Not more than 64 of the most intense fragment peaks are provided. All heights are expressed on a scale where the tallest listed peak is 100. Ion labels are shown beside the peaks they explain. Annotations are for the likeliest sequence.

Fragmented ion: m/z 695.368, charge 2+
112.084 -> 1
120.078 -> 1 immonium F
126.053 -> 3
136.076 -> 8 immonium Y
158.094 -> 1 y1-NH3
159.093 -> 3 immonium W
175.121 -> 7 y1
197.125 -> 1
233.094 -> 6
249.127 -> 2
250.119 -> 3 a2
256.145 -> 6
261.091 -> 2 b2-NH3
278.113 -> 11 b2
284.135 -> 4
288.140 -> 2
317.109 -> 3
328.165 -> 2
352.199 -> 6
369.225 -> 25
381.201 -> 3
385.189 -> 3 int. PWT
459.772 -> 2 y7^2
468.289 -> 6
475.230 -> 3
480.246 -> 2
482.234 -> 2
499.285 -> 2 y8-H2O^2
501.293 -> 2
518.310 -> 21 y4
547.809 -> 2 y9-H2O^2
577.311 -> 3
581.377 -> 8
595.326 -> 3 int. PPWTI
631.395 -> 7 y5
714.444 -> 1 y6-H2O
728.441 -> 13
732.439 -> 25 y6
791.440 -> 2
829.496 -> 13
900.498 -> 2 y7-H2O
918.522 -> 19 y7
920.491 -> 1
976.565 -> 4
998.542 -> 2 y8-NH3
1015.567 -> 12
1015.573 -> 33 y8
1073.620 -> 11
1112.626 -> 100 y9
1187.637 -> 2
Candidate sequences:
- YNPPWTIPVFR: very strong, 99%
Mods: none; Elemental formula: C69H96N16O15; Backbone bonds with an ion: 7 of 10; Source protein: Heme-binding-like protein At3g10130, chloroplastic (LOC101489984, A0A1S2YLN3); Stretches of unproven order: Y1-N2, P8-F10

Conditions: The sample under study is from Cicer arietinum. The sample: material: seed; extract: TiO2 phosphopeptide enrichment. The digest was prepared with trypsin. Acquisition was done on TripleTOF 6600.